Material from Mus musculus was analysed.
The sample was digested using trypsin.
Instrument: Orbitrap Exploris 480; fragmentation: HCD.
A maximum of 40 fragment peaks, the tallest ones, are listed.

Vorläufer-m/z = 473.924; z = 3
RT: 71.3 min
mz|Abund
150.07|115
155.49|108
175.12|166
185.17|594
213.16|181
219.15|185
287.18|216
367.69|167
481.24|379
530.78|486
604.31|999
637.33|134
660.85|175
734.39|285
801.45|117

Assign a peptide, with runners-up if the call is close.
VLFVGESDIRER
Match confidence: 99%
Lower-ranked matches: -

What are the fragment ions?
ion	m/z
y1 +R	175.12
y4^2 +IRE	287.18
y8^2	481.24
y9^2 +V	530.78
y10^2 +F	604.31
y11^2 +L	660.85
b2 +VL	213.16
a2	185.17

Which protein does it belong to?
HCLS1-binding protein 3 (Hs1bp3, Q3TC93), residues 97 to 108.

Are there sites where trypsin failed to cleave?
Missed after R10; count 1.

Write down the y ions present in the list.
y1, y4, y8, y9, y10 and y11.

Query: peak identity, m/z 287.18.
The signal at m/z 287.18 is annotated y4^2: the last 4 residues (IRER), charge 2+.